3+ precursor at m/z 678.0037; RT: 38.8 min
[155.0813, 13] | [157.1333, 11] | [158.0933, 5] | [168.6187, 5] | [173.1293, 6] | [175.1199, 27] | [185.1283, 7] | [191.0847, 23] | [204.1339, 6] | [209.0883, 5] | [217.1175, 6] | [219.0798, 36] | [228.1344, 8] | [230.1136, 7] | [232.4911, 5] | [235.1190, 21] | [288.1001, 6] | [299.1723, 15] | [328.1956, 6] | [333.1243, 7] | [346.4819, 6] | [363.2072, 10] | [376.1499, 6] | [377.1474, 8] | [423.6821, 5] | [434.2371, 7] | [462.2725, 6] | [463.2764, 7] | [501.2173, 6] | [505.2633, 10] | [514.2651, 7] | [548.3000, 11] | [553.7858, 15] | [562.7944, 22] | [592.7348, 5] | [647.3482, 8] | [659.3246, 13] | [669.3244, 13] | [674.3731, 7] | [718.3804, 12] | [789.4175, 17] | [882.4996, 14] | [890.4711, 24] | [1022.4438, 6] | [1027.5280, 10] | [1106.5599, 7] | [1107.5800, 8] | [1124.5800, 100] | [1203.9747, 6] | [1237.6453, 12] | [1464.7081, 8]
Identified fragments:
mz,ion
1124.58,y11
219.08,b2
175.12,y1
890.47,y9
191.08,a2
562.79,y11++
235.12,PH internal
789.42,y8
553.79,y11-H2O++
155.08,b2-CH4SO
718.38,y7
1237.65,y12
505.26,y10-H2O++
1027.53,y10
377.15,M(ox)TQ internal
647.35,y6
230.11,TQ internal
1106.56,y11-H2O
674.37,y13-H2O++
514.27,y10++
462.27,y4
288.10,b3-H2O
158.09,y1-NH3
Candidates:
1) M(ox)ASLM(ox)TQIPHTAAGQTVSR [99%]
Mods: oxidation on M1 and oxidation on M5; Formula: C83H142N26O29S2; Calculated mass: 2030.9877 Da; Precursor error: +0.7 ppm; Intensity explained: 65%; Backbone bonds with an ion: 10 of 18; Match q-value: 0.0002

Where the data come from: Digestion enzyme: trypsin. Spectra were acquired by HCD fragmentation; the instrument was Q Exactive.